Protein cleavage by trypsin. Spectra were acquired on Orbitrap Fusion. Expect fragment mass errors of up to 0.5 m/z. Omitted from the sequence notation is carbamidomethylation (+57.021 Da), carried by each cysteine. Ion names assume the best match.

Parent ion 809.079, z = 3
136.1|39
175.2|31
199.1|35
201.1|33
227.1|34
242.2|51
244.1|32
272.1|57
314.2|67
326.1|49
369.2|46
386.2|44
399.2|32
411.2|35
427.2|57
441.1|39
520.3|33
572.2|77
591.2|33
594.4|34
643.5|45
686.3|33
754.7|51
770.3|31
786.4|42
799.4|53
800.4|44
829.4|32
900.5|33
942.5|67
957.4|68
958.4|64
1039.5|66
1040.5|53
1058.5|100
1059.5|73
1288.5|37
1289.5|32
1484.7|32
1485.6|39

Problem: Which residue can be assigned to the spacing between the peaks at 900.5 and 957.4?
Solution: The step is 56.9; glycine (G) has residue mass 57.0 and matches it.

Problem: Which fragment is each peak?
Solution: 175.2: y1 +R; 272.1: y2 +P; 386.2: y3 +N; 572.2: y4 +W; 799.4: y6 +NI; 900.5: y7 +T; 957.4: y8 +G; 1058.5: y9 +T; 1484.7: y13; 242.2: b2 +IQ; 1059.5: y9 isotope

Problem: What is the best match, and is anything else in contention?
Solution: IQCTPDLLPTDITGTNIWNPR
Est. probability: 0.99

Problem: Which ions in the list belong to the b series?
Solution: b2.

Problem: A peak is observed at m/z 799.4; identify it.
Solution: At m/z 799.4 the ion is y6, which denotes the last 6 residues (NIWNPR), charge 1+.

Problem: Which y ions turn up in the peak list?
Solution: y1, y2, y3, y4, y6, y7, y8, y9 and y13.